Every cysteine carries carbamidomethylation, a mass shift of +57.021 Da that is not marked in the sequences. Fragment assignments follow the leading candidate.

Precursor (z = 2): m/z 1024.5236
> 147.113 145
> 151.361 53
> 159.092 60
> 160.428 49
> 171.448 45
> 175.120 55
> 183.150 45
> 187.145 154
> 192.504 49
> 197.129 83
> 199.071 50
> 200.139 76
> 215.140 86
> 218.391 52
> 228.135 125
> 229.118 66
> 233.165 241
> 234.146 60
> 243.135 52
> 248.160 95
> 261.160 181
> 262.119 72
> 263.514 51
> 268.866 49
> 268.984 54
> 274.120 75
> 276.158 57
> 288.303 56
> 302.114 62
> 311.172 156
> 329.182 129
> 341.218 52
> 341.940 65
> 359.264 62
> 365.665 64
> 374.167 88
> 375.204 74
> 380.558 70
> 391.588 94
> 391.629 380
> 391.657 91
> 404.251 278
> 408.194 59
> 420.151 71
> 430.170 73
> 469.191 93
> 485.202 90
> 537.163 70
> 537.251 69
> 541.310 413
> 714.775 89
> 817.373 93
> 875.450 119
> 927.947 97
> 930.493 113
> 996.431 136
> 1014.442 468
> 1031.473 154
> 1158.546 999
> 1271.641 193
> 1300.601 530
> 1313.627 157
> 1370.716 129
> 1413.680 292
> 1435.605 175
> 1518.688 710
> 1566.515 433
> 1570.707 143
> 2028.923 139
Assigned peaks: {"y11": 1300.601, "y8": 1014.442, "y12": 1413.680, "a2": 233.165, "b2": 261.160, "y1": 147.113, "y8-H2O": 996.431, "int(FNL)": 375.204, "y2": 276.158, "int(NLL)": 341.218}
Peptide: LFFNLLGTKPDYTDFEK
Certainty: very likely
Mods: none
Precursor mass error: +1.2 ppm
Backbone bonds with an ion: 6 of 16
Protein match: Phenylalanine--tRNA ligase beta subunit (pheT, A0A0B7GSH2)

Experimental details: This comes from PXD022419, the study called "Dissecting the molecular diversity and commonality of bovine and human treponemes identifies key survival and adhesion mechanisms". Recorded for this sample: organism: Treponema phagedenis; material: cell pellet. Protein digestion was performed with trypsin. Mass spectrometer: Q Exactive.